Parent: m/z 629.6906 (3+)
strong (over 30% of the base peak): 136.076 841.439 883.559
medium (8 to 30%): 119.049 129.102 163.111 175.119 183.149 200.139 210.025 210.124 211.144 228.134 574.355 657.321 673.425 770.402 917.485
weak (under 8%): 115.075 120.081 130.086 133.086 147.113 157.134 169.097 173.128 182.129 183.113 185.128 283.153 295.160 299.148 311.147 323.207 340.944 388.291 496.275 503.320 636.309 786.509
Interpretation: KEGGLGDLAYPLVADLKK
Conf.: 99%
PTMs: none | Calculated mass: 1886.0513 Da | Matched intensity: 67% | Bond coverage: 10 of 17 | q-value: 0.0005 | Neutral mass: 1886.050 Da
Peak annotations: 147.113 [y(1)], 388.291 [y(3)], 503.320 [y(4)], 574.355 [y(5)], 673.425 [y(6)], 786.509 [y(7)], 883.559 [y(8)], 657.321 [b(7)], 770.402 [b(8)], 841.439 [b(9)], 129.102 [y(1)-H2O], 130.086 [y(1)-NH3], 157.134 [internal-LA-CO], 183.149 [internal-PL-CO], 185.128 [internal-LA], 211.144 [internal-PL], 228.134 [internal-GGL], 496.275 [internal-PLVAD], 136.076 [Y immonium]

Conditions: Sample origin: Synechococcus elongatus PCC 7942 = FACHB-805. Recorded for this sample: strain: PCC 7942; material: cells; genotype: sucrose export strain (CscB-SPS); extract: streptavidin-enriched biotinylated proteins; comparison: NblS-APEX2 bait versus parent strain without fusion. Proteolysis: trypsin. The measurements were made on Q Exactive. Fragment m/z values are singly charged equivalents where a charge could be assigned, and as recorded otherwise.